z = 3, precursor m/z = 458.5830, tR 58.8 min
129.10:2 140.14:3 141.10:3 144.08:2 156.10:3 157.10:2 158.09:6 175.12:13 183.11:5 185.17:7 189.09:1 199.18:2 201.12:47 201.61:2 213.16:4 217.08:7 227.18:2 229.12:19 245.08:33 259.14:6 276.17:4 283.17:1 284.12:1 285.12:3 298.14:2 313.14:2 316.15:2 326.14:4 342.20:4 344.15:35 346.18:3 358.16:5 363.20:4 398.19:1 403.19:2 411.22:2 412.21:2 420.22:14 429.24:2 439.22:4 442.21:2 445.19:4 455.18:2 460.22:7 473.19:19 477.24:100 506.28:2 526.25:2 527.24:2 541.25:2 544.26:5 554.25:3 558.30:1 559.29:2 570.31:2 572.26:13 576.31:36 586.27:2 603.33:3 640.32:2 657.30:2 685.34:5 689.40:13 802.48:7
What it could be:
1. DIDEIVLVGGSTR (confidence 99%)
Modifications: none
Precursor mass error: +5.4 ppm
Share of listed intensity explained: 83%
Bond coverage: 11 of 12
Protein: Endoplasmic reticulum chaperone BiP (HSPA5, P11021)
Species: Homo sapiens
Specificity: one end was not made by the enzyme
Fragment annotation:
y(1) 175.12
y(2) 276.17
y(3) 363.20
y(4) 420.22
y(5) 477.24
y(6) 576.31
y(7) 689.40
b(2) 229.12
b(3) 344.15
b(4) 473.19
b(5) 586.27
b(6) 685.34
y(1)-NH3 158.09
y(2)-NH3 259.14
y(3)-NH3 346.18
y(4)-NH3 403.19
y(4)-H2O^2 201.61
y(5)-NH3 460.22
y(6)-H2O 558.30
y(6)-NH3 559.29
b(3)-H2O 326.14
b(4)-H2O 455.18
a(2) 201.12
a(3) 316.15
a(4) 445.19
int(VG-CO) 129.10
int(VG) 157.10
int(IV-CO) 185.17
int(ST) 189.09
int(IV) 213.16
int(DE-CO) 217.08
int(DE) 245.08
int(EIV) 342.20
int(IDE) 358.16

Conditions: The sample was prepared from Homo sapiens. Experimental condition: strain: HEK293T; material: cells; genotype: Flag-YAP with HA-TAK1 kinase-dead overexpression; extract: anti-Flag immunoprecipitate (YAP). Enzyme used for proteolysis: trypsin. The spectra come from LTQ Orbitrap Elite, and fragmentation was by HCD.